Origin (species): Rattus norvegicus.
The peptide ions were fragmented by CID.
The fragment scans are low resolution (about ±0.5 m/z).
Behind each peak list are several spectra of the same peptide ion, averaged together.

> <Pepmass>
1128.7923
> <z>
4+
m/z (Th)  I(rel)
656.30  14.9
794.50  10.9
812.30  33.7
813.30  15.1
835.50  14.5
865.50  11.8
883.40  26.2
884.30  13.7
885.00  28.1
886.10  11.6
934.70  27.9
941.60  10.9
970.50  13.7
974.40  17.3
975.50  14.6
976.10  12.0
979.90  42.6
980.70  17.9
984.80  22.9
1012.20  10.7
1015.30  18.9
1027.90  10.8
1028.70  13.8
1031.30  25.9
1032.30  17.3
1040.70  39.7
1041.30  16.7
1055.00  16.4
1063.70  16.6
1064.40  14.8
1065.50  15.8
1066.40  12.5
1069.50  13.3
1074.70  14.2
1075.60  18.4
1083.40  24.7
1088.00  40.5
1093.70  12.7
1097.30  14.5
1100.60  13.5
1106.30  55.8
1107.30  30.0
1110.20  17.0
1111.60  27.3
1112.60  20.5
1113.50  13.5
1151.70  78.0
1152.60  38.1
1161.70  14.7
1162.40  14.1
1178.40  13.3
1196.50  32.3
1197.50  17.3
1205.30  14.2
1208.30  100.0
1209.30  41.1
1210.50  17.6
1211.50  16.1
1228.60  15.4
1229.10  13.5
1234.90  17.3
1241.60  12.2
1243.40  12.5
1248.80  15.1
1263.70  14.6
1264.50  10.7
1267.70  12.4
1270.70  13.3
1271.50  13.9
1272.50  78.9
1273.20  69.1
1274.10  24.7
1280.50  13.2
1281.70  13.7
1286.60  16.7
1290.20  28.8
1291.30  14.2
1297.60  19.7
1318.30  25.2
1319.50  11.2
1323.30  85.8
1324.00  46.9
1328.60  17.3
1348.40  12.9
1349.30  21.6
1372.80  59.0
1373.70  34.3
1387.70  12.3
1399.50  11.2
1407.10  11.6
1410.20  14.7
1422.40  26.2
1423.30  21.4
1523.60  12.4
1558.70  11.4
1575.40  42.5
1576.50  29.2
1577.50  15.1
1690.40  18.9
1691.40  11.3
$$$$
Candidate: TALLDAAGVASLLTTAEAVVTEIPKEEKDPGMGAMGGMGGGM[+15.9949]GGGMF (outside chance); alternatively TALLDAAGVASLLTTAEAVVTEIPKEEKDPGMGAMGGM[+15.9949]GGGMGGGMF (outside chance); alternatively TALLDAAGVASLLTTAEAVVTEIPKEEKDPGMGAMGGMGGGMGGGM[+15.9949]F (outside chance); alternatively TALLDAAGVASLLTTAEAVVTEIPKEEKDPGMGAM[+15.9949]GGMGGGMGGGMF (outside chance)
Source protein: 60 kDa heat shock protein, mitochondrial (Hspd1, P63039)
Identified fragments, taking the likeliest candidate: b7 656.30 | b9 812.30 | b9 13C 813.30 | b10 883.40 | b10 13C 884.30 | b29^3 979.90 | y12 1031.30 | y12 13C 1032.30 | b12 1083.40 | b23^2 or y34^3 1106.30 | y24^2 1151.70 | y13 1162.40 | b13 1196.50 | b13 13C 1197.50 | y25^2 1208.30 | y26^2 1272.50 | y15 1290.20 | y15 13C 1291.30 | b14 1297.60 | y27^2 1323.30 | y28^2 1372.80 | y18 1575.40 | y18 13C 1576.50 | y19 1690.40 | y19 13C 1691.40